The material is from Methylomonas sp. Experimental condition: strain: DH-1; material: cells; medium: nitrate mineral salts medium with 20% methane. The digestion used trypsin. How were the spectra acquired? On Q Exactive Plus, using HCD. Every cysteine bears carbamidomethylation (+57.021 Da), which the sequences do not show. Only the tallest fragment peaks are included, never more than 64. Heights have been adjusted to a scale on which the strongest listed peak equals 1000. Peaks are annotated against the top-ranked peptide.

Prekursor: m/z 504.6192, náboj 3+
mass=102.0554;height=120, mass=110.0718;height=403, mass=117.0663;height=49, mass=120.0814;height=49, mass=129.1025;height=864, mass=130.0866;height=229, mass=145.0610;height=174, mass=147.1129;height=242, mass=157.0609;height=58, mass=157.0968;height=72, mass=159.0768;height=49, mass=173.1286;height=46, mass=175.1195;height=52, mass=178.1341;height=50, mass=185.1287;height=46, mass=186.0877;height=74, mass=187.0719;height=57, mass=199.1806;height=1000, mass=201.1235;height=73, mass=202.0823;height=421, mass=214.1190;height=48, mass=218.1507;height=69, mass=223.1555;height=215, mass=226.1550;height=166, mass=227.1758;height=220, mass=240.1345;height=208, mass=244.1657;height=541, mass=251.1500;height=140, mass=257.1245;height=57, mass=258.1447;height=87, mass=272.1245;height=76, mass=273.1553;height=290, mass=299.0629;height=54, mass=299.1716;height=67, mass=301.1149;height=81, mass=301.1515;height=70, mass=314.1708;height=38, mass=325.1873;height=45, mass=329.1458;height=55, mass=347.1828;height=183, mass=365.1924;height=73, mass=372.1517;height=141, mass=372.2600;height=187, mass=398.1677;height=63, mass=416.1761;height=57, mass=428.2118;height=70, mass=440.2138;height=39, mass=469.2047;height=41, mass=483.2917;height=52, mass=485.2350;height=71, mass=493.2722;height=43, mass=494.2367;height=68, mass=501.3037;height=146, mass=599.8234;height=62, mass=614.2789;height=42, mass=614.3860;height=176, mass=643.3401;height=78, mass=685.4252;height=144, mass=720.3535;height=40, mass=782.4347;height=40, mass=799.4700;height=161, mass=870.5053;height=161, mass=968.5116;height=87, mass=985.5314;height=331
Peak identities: 147.1129 is y1, 244.1657 is y2, 372.2600 is y3, 501.3037 is y4, 614.3860 is y5, 685.4252 is y6, 799.4700 is y7, 870.5053 is y8, 985.5314 is y9, 493.2722 is y9²⁺, 599.8234 is y12²⁺, 643.3401 is y13²⁺, 227.1758 is b2, 129.1025 is y1-H2O, 130.0866 is y1-NH3, 226.1550 is y2-H2O, 483.2917 is y4-H2O, 782.4347 is y7-NH3, 968.5116 is y9-NH3, 199.1806 is a2, 117.0663 is internal SG-CO, 145.0610 is internal SG, 157.0968 is internal GV, 159.0768 is internal DA-CO, 173.1286 is internal LS-CO, 185.1287 is internal AL, 186.0877 is internal AN, 187.0719 is internal DA, 201.1235 is internal LS, 202.0823 is internal SGG, 214.1190 is internal GGV, 240.1345 is internal EK-H2O, 257.1245 is internal ANA, 258.1447 is internal EK, 272.1245 is internal GVD, 299.1716 is internal NAL, 301.1149 is internal DAN, 301.1515 is internal SGGV, 314.1708 is internal ALE, 329.1458 is internal GGVD, 372.1517 is internal DANA, 428.2118 is internal NALE, 102.0554 is imm E
Suggested sequence: LLSGGVDANALEKPK (secure, 99%)
Error: +0.2 ppm | Backbone bonds with an ion: 11 of 14